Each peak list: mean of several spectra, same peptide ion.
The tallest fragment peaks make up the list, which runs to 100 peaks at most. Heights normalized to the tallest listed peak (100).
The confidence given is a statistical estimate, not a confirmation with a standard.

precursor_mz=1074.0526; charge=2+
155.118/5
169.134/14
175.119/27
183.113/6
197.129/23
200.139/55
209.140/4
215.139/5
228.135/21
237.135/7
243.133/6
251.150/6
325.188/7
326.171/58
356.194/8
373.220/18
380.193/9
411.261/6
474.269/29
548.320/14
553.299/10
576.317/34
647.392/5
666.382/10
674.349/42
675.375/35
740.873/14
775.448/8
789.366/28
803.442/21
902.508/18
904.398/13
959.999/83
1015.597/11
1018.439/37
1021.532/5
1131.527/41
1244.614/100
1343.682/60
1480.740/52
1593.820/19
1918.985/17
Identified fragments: 169.134 [int(PV-CO)]; 175.119 [y1]; 197.129 [int(PV)]; 200.139 [int(LN-CO)]; 209.140 [int(HV-CO)]; 215.139 [int(EL-CO)]; 228.135 [int(LN)]; 237.135 [int(HV)]; 243.133 [int(EL)]; 251.150 [int(LH)]; 326.171 [b3]; 356.194 [y3-NH3]; 373.220 [y3]; 380.193 [int(ELH)]; 474.269 [y4]; 576.317 [int(PVELH)]; 674.349 [y6]; 675.375 [int(PVELHV)]; 740.873 [y13++]; 904.398 [y8]; 959.999 [y17++]; 1018.439 [y9]; 1131.527 [y10]; 1244.614 [y11]; 1343.682 [y12]; 1480.740 [y13]; 1593.820 [y14]; 1918.985 [y17]
Assignment: N(deam)IPVELHVLLNDDAETPTR (99%)
Calculated mass: 2146.0906 Da
Bonds covered: 13 of 18
Taxon: Escherichia coli

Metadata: Biological source: Escherichia coli. These are HCD spectra.